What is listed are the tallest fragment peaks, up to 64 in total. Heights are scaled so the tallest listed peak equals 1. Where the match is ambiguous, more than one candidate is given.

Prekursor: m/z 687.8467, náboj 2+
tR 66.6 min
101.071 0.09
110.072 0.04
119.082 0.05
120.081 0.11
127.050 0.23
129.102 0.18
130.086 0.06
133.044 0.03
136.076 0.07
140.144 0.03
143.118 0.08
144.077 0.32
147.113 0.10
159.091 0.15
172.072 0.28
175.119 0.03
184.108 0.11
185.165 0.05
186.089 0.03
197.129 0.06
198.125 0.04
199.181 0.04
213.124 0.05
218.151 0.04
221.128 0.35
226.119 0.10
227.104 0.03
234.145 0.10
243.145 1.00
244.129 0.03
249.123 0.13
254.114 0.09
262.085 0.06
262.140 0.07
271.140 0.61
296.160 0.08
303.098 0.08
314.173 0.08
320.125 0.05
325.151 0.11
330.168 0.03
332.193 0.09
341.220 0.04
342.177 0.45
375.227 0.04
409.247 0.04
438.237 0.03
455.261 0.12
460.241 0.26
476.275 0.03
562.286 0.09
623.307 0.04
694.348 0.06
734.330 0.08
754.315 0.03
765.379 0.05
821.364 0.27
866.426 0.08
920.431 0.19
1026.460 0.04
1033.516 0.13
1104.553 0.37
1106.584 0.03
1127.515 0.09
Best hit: [Carbamidomethyl]-NVALVSGDTENAK
Certainty: leaning
Other contenders: n/a
Assignments:
101.071 0.09 none
110.072 0.04 none
119.082 0.05 none
120.081 0.11 none
127.050 0.23 none
129.102 0.18 y1-H2O
130.086 0.06 y1-NH3
133.044 0.03 none
136.076 0.07 none
140.144 0.03 none
143.118 0.08 none
144.077 0.32 a1
147.113 0.10 y1
159.091 0.15 none
172.072 0.28 b1
175.119 0.03 none
184.108 0.11 none
185.165 0.05 none
186.089 0.03 NA internal
197.129 0.06 none
198.125 0.04 none
199.181 0.04 none
213.124 0.05 none
218.151 0.04 y2
221.128 0.35 none
226.119 0.10 VSG-H2O internal
227.104 0.03 none
234.145 0.10 none
243.145 1.00 a2
244.129 0.03 VSG internal
249.123 0.13 none
254.114 0.09 b2-NH3
262.085 0.06 none
262.140 0.07 none
271.140 0.61 b2
296.160 0.08 none
303.098 0.08 none
314.173 0.08 none
320.125 0.05 none
325.151 0.11 b3-NH3
330.168 0.03 none
332.193 0.09 y3
341.220 0.04 none
342.177 0.45 b3
375.227 0.04 none
409.247 0.04 none
438.237 0.03 b4-NH3
455.261 0.12 b4
460.241 0.26 none
476.275 0.03 none
562.286 0.09 y5
623.307 0.04 none
694.348 0.06 none
734.330 0.08 y7
754.315 0.03 none
765.379 0.05 none
821.364 0.27 y8
866.426 0.08 none
920.431 0.19 y9
1026.460 0.04 none
1033.516 0.13 y10
1104.553 0.37 y11
1106.584 0.03 none
1127.515 0.09 none

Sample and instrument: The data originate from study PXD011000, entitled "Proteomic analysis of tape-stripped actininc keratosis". Taxonomy: Homo sapiens. The sample: material: skin stratum corneum (tape strip); clinical group: actinic keratosis lesion. Proteins were subjected to digestion with trypsin. Fragmentation was carried out by HCD, with Q Exactive as the instrument.